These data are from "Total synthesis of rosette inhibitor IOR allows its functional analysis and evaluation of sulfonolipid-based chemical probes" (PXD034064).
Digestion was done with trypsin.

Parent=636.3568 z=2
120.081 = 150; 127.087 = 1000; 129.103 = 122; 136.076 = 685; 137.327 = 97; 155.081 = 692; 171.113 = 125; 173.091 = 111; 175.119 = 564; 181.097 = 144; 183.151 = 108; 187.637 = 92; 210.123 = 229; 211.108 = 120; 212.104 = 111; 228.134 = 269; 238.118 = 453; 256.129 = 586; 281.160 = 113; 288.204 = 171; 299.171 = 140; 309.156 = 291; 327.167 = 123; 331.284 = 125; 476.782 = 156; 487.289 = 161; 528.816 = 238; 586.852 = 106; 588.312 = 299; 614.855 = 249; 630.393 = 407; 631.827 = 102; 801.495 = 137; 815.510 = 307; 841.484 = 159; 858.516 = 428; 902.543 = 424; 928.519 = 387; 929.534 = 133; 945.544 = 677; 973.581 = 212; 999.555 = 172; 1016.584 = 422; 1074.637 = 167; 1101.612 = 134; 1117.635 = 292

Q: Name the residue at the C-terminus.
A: Arginine, R.

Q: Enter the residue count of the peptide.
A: It contains 12 residues.

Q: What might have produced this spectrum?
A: {"GPTASGK[+43.0058]TQLIR": 0.90}

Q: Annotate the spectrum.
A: y(1) = 175.119 | y(2) = 288.204 | y(5) = 630.393 | y(6) = 801.495 | y(7) = 858.516 | y(8) = 945.544 | y(9) = 1016.584 | y(10) = 1117.635 | b(2) = 155.081 | b(3) = 256.129 | b(4) = 327.167 | y(7)-NH3 = 841.484 | y(8)-NH3 = 928.519 | y(9)-NH3 = 999.555 | b(3)-H2O = 238.118 | b(4)-H2O = 309.156 | a(2) = 127.087 | a(3) = 228.134 | a(4) = 299.171 | TA internal = 173.091

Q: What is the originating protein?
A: VWFA domain-containing protein (PTSG_00776, F2TXF8, Salpingoeca rosetta), residues 3139 to 3150 (other genes whose proteins hold it: 1).

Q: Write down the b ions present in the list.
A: b2, b3 and b4.

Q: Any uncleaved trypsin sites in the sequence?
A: Missed cleavages: none.

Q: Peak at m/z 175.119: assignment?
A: m/z 175.119 = y(1); the last residue (R), charge 1+.